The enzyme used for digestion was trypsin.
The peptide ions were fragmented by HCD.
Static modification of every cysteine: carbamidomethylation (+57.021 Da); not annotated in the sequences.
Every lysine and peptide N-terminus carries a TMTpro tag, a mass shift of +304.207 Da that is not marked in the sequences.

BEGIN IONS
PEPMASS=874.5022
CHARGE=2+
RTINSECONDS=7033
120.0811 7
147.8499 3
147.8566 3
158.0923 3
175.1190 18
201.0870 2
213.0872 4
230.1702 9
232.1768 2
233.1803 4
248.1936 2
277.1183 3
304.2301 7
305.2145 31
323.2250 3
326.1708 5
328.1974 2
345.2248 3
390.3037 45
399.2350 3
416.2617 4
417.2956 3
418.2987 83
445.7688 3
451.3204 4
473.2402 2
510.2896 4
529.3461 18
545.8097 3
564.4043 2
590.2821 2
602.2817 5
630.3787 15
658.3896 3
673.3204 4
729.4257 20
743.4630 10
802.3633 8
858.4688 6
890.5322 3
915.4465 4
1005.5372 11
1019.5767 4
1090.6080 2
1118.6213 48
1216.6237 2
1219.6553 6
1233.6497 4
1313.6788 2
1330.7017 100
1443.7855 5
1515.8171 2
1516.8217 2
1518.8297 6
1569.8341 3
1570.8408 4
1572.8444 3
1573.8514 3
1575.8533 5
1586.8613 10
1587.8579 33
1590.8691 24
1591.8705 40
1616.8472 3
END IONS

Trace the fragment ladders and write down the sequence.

For precursor m/z 874.5022 and charge 2+: neutral mass 1746.990 Da.

y series from the C-terminal end, starting value H2O + H+ (19.018):
y1 175.1190: +156.1012 = R
y3 345.2248: +170.1058 = a gap, perhaps A + V, or G + L/I
y4 416.2617: +71.0369 = A
y5 529.3461: +113.0844 = L/I
y6 658.3896: +129.0435 = a gap consistent with E
y7 729.4257: +71.0361 = A
y8 858.4688: +129.0431 = E
y9 1005.5372: +147.0684 = F
y10 1118.6213: +113.0841 = L/I
y11 1233.6497: +115.0284 = D
y12 1330.7017: +97.0520 = P
Going from the last y ion to the whole peptide (MH+): 417.30 = L/I with the terminal +304.21

Stepping through the b ions from the N-terminus, beginning from a proton (1.007):
b1 418.2987: +417.2914 = L/I with the terminal +304.21
b3 630.3787: +212.0800 = a gap, perhaps D + P
b4 743.4630: +113.0843 = L/I
b5 890.5322: +147.0692 = F
b6 1019.5767: +129.0445 = E
b7 1090.6080: +71.0313 = A
b8 1219.6553: +129.0473 = a gap consistent with E

These steps get as far as LPDLFEA<129.0473>LA<170.1058>R, leaving the gaps open. L is written for L/I.

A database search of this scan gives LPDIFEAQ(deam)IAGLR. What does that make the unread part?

129.0473 = Q(deam) (calculated 129.043)
170.1058 = GL (calculated 170.106)
Total: 1746.984 Da calculated, 1746.990 Da from the precursor.

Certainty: 99%
Assignments: 175.1190 (y1) | 345.2248 (y3) | 416.2617 (y4) | 529.3461 (y5) | 658.3896 (y6) | 729.4257 (y7) | 858.4688 (y8) | 1005.5372 (y9) | 1118.6213 (y10) | 1233.6497 (y11) | 1330.7017 (y12) | 418.2987 (b1) | 630.3787 (b3) | 743.4630 (b4) | 890.5322 (b5) | 1019.5767 (b6) | 1090.6080 (b7) | 1219.6553 (b8) | 158.0923 (y1-17) | 328.1974 (y3-17) | 399.2350 (y4-17) | 1216.6237 (y11-17) | 1313.6788 (y12-17) | 390.3037 (a1) | 201.0870 (int. EA) | 213.0872 (int. PD) | 277.1183 (int. FE) | 326.1708 (int. PDI) | 473.2402 (int. PDIF) | 602.2817 (int. PDIFE) | 673.3204 (int. PDIFEA) | 120.0811 (immonium F) | 305.2145 (whole tag)